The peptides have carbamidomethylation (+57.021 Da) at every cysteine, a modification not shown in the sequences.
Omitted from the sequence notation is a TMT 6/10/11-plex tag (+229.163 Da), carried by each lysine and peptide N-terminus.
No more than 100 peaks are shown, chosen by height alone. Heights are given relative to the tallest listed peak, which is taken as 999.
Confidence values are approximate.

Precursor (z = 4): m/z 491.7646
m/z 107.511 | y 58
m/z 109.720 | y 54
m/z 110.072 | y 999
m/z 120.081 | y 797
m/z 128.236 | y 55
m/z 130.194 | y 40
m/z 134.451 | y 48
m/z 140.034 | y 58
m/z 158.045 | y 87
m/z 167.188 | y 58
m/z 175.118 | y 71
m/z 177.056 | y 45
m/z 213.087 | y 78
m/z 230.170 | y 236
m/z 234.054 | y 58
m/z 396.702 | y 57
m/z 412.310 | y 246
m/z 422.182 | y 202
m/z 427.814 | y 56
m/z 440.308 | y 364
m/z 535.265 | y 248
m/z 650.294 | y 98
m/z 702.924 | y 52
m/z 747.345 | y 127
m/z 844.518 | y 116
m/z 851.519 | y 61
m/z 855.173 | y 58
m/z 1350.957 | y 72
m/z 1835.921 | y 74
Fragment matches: 175.118 [y1 +R] | 422.182 [y3 +SC] | 535.265 [y4 +L] | 650.294 [y5 +D] | 747.345 [y6 +P] | 440.308 [b2 +PI] | 844.518 [b6] | 412.310 [a2] | 213.087 [internal PD] | 110.072 [imm(H)] | 120.081 [imm(F)] | 230.170 [whole tag]
Sequence: PIFGSLHHVPDLSCR, secure, 99%
Modifications: only the fixed ones | Elemental formula: C85[13C]4H139N24[15N]O23S | Calculated monoisotopic mass: 1963.0301 Da | Precursor mass error: -0.4 ppm | Explained intensity: 78% | Source protein: Serine/threonine-protein kinase Nek9 (NEK9, Q8TD19) | Residues: 702-716 | Species: Homo sapiens

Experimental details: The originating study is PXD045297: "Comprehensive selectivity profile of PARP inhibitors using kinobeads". The analysed material came from Homo sapiens. Experimental condition: material: lysate mix of HEK293, K-562, HepG2 cells and placenta; method: kinobeads pull-down, TMT labelled. Proteins were subjected to digestion with trypsin.